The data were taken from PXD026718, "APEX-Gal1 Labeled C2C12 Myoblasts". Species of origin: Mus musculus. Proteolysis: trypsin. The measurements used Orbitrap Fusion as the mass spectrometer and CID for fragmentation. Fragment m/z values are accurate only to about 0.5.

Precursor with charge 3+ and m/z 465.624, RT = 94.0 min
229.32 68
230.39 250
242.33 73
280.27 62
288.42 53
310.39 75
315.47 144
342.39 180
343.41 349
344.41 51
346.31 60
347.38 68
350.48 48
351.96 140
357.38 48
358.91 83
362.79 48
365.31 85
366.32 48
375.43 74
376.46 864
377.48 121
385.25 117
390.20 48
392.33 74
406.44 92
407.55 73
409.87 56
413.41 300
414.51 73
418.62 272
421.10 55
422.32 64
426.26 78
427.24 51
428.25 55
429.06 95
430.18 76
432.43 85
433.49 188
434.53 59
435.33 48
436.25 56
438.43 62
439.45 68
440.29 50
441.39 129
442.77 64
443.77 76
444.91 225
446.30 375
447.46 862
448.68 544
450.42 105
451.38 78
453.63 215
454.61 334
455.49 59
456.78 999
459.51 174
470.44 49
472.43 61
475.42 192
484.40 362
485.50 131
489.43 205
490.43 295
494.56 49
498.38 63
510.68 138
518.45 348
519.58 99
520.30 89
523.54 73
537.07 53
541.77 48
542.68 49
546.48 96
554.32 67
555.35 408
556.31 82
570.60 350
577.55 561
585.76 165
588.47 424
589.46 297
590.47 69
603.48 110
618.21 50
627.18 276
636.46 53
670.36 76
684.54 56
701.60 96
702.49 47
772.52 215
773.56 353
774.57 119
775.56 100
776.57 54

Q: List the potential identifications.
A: AAITVEHLAIK(tmt)
Confidence in the match: fairly confident, 95%

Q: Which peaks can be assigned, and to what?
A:
- 376.46: y1+
- 570.60: y8++
- 627.18: y9++
- 418.62: b8++ or y9+++
- 489.43: y2+
- 510.68: b10++
- 377.48: y1+ M+1
- 520.30: y7++
- 357.38: b4+